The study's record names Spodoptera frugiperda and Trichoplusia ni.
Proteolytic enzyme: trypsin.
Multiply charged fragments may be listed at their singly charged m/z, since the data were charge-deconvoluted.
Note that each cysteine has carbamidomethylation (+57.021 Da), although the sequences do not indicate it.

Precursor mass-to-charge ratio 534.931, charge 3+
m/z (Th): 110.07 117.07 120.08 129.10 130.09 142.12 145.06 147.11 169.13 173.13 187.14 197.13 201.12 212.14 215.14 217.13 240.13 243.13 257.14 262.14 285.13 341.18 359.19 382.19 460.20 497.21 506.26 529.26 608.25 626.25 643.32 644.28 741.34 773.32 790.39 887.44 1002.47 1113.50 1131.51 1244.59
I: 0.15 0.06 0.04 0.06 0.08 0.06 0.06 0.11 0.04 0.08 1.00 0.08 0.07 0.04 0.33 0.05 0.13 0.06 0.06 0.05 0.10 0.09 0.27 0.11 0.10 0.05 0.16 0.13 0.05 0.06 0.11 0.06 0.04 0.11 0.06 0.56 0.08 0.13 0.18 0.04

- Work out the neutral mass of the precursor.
  The m/z less the proton mass (1.00728), all multiplied by 3, is 1601.771 Da.

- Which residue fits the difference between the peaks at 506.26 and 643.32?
  The residue mass of histidine (H) is 137.06, which matches the gap of 137.06.

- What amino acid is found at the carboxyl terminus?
  Lysine (K).

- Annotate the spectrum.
  147.11,y1
262.14,y2
506.26,y4
643.32,y5
790.39,y6
887.44,y7
1002.47,y8
1131.51,y9
145.06,b2
359.19,b4
1244.59,b11
129.10,y1-H2O
130.09,y1-NH3
1113.50,y9-H2O
240.13,b3-H2O
341.18,b4-H2O
117.07,a2
529.26,precursor-NH3 3+
173.13,int(SI-CO)
187.14,int(IT-CO)
197.13,int(IT-H2O)
201.12,int(SI)
215.14,int(IT)
243.13,int(IE)
257.14,int(FH-CO)
285.13,int(FH)
382.19,int(PFH)
497.21,int(DPFH)
741.34,int(PFHFPD)
110.07,immonium H
120.08,immonium F

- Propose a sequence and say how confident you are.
  GSITIEDPFHFPDK
P(correct): 99%